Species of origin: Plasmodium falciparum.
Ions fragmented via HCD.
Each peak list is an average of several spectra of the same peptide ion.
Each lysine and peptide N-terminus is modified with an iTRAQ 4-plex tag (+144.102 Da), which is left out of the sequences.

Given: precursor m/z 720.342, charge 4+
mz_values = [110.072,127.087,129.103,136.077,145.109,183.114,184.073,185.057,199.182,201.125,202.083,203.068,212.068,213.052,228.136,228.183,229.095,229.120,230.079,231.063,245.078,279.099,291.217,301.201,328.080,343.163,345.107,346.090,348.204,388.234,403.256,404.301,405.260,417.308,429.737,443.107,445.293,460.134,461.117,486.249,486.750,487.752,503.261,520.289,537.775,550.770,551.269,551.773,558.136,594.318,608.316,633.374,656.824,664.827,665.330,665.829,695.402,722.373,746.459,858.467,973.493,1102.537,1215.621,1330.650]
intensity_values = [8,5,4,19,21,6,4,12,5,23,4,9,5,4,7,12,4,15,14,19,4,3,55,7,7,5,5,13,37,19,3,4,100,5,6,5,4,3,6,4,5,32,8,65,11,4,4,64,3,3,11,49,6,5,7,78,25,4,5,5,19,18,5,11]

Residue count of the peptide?
20 residues.

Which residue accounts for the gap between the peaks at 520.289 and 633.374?
Here the gap is 113.085, a match for leucine or isoleucine (L/I) with its residue mass of 113.084.

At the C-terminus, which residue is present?
Lysine, written K.

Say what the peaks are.
291.217: y1 +K
405.260: y2 +N
520.289: y3 +D
633.374: y4 +I
746.459: y5 +I
417.308: b1 +K
695.402: b3 +YD
348.204: b3^2
858.467: b4 +Y
429.737: b4^2
973.493: b5 +D
1102.537: b6 +E
551.773: b6^2
1215.621: b7 +I
608.316: b7^2
1330.650: b8 +D
665.829: b8^2
722.373: b9^2 +L
388.234: y2-NH3
503.261: y3-NH3
656.824: b8-H2O^2
201.125: internal ID-CO
202.083: internal ND-CO
203.068: internal DD-CO
228.136: internal LN
229.120: internal ID
230.079: internal ND
231.063: internal DD
245.078: internal DE
279.099: internal YD
343.163: internal DLN
345.107: internal NDD
346.090: internal DDD
460.134: internal NDDD
461.117: internal DDDD
136.077: Imm-Y
145.109: intact tag

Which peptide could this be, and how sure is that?
1. KYDYDEIDLNDDDDDIIDNK, firm, 99%